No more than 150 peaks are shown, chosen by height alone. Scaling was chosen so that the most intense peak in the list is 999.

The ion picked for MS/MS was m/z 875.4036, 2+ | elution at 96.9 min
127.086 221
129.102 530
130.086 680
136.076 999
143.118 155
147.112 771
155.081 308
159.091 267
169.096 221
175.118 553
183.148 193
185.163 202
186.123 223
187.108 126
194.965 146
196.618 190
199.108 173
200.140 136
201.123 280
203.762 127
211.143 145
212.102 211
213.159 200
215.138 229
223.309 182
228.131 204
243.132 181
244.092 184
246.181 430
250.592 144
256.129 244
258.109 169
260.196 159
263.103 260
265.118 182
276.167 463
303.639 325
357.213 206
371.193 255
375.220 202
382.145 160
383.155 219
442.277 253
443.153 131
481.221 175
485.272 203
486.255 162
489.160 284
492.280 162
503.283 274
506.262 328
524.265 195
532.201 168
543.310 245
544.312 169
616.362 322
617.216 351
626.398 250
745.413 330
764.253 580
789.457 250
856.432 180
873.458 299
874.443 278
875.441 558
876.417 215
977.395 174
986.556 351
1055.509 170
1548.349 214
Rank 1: (pyro)-QDFDQM(ox)LQEIQEVK
Confidence in the match: 99%
Calculated mass: 1748.7927 Da
Bonds covered: 10 of 13
Precursor neutral mass: 1748.793 Da
Identified fragments: 129.102 [y1-H2O] | 130.086 [y1-NH3] | 147.112 [y1] | 246.181 [y2] | 357.213 [y3-H2O] | 371.193 [internal-LQE] | 375.220 [y3] | 485.272 [y4-H2O] | 486.255 [y4-NH3] | 489.160 [b4] | 503.283 [y4] | 616.362 [y5] | 617.216 [b5] | 745.413 [y6] | 764.253 [b6] | 856.432 [y7-NH3] | 873.458 [y7] | 986.556 [y8]

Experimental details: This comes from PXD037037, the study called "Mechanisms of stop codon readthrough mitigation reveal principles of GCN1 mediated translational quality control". The study's record names Caenorhabditis elegans and Homo sapiens. The proteins underwent trypsin digestion. Mass spectrometer: Q Exactive HF. Fragmentation method: HCD.